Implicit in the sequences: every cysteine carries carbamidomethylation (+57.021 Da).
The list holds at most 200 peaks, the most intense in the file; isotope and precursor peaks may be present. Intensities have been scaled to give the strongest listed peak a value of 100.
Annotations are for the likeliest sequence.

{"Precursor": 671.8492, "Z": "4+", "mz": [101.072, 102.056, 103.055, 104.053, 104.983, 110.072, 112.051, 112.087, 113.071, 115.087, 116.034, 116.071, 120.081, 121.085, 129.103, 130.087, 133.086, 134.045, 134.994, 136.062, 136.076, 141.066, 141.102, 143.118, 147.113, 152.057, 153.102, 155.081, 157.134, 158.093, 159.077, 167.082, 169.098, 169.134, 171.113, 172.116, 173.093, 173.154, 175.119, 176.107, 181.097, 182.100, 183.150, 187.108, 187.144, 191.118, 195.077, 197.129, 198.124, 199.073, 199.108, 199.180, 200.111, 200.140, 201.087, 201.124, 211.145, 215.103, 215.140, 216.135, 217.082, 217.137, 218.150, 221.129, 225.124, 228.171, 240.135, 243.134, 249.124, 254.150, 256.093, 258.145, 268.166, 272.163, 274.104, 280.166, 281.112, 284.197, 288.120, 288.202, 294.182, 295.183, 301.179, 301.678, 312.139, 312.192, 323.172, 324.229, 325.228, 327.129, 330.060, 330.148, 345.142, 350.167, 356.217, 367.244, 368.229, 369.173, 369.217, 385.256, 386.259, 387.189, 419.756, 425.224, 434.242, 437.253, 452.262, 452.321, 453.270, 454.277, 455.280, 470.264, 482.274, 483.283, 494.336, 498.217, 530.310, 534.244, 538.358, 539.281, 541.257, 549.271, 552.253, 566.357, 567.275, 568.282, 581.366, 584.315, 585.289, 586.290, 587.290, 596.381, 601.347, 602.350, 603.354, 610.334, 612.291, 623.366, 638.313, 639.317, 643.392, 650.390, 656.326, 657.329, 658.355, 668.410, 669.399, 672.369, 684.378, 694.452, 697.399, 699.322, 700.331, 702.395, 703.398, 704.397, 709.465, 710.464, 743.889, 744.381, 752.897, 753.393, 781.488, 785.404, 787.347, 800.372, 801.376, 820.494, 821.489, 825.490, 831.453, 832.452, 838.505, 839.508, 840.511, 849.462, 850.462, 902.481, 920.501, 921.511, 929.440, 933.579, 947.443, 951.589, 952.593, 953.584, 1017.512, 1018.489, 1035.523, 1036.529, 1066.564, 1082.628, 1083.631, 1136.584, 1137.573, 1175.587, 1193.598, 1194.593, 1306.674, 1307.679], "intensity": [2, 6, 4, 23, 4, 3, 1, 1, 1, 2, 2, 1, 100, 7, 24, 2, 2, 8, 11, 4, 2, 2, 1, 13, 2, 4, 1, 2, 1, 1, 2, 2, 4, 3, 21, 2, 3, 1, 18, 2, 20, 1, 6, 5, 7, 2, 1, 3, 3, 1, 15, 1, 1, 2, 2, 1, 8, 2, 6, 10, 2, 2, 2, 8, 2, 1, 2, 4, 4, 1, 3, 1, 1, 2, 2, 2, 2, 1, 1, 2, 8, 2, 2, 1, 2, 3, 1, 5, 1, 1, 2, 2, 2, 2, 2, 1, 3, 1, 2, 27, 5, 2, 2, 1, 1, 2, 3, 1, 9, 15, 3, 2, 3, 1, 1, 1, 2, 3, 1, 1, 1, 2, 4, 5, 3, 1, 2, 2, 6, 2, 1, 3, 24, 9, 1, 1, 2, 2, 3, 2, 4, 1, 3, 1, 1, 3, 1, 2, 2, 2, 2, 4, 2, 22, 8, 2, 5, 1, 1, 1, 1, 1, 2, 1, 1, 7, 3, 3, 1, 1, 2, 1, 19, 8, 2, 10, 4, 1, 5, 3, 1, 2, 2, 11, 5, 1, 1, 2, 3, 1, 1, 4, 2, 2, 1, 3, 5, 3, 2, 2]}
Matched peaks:
102.056,immonium E
104.053,immonium M
112.087,immonium R-NH3
120.081,immonium F
121.085,immonium F M+1
141.066,int. GT-H2O
143.118,a2
153.102,b2-H2O
158.093,y1-NH3
159.077,int. GT
171.113,b2
172.116,b2 M+1
175.119,y1
181.097,int. PT-H2O
182.100,int. PT-H2O M+1
183.150,int. PL-CO
187.144,int. TL-CO
197.129,int. TL-H2O
198.124,int. SK-H2O
199.073,int. TD-H2O
199.108,int. PT
200.111,int. PT M+1
201.124,int. LS
211.145,int. PL
215.140,int. TL
216.135,int. SK
217.082,int. TD
217.137,int. SK M+1
221.129,int. FT-CO
225.124,int. LE-H2O
240.135,b3-H2O
243.134,int. LE
249.124,int. FT
254.150,int. TLG-H2O
256.093,int. GTD-H2O
258.145,b3
272.163,int. TLG
274.104,int. GTD
288.120,int. TDA
288.202,y2
294.182,int. PTL-H2O
295.183,int. PTL-H2O M+1
301.179,y5-H3PO4^2
301.678,y5-H3PO4^2 M+1
312.139,int. MPT-H2O
312.192,int. PTL
324.229,int. PLL
325.228,int. PLL M+1
330.148,int. MPT
345.142,int. GTDA
350.167,y5^2
356.217,int. LLE
367.244,y3-H2O
368.229,b4-H2O
369.217,b4-NH3
385.256,y3
386.259,y3 M+1
387.189,int. LGTD
419.756,b8^2
452.321,int. KPLL
453.270,int. PLLE
454.277,y4-H3PO4
455.280,y4-H3PO4 M+1
470.264,int. PTLGT
534.244,y4-H2O
552.253,y4
566.357,int. PLLEL
585.289,int. PTLGTD
586.290,int. PTLGTD M+1
587.290,int. PTLGTD M+2
596.381,b6
601.347,y5-H3PO4
602.350,y5-H3PO4 M+1
603.354,y5-H3PO4 M+2
697.399,b13^2
699.322,y5
700.331,y5 M+1
702.395,y6-H3PO4
703.398,y6-H3PO4 M+1
704.397,y6-H3PO4 M+2
709.465,b7
710.464,b7 M+1
752.897,y14-H3PO4^2
753.393,y14-H3PO4^2 M+1
800.372,y6
801.376,y6 M+1
820.494,b8-H2O
821.489,b8-H2O M+1
838.505,b8
839.508,b8 M+1
840.511,b8 M+2
849.462,y7-H3PO4
850.462,y7-H3PO4 M+1
920.501,y8-H3PO4
921.511,y8-H3PO4 M+1
929.440,y7-H2O
933.579,b9-H2O
947.443,y7
951.589,b9
952.593,b9 M+1
953.584,b9 M+2
1018.489,y8
1035.523,y9-H3PO4
1036.529,y9-H3PO4 M+1
1082.628,b10
1083.631,b10 M+1
1136.584,y10-H3PO4
1137.573,y10-H3PO4 M+1
1193.598,y11-H3PO4
1194.593,y11-H3PO4 M+1
1306.674,y12-H3PO4
1307.679,y12-H3PO4 M+1
Shortlist:
1. GLSKPLLELMPTLGTDAFTFS[Phospho]PIR, 99%
Theoretical neutral mass: 2683.3696 Da | Precursor mass error: -0.7 ppm | Matched intensity: 76%

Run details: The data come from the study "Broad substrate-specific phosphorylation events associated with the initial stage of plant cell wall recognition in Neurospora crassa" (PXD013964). Biological source: Neurospora crassa. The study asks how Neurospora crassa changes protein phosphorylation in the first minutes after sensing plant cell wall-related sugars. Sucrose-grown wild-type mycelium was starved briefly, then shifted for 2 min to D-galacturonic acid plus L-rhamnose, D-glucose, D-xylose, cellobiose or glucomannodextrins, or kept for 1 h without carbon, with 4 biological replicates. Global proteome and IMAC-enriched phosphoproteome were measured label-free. The sample: strain: FGSC 2489; genotype: wild type; medium: Vogel's salts, pre-grown on 2% sucrose; treatment: D-glucose; dose: 2 mM; time: 2 minute; extract: IMAC phosphopeptide enrichment. The peptides were measured on Q Exactive.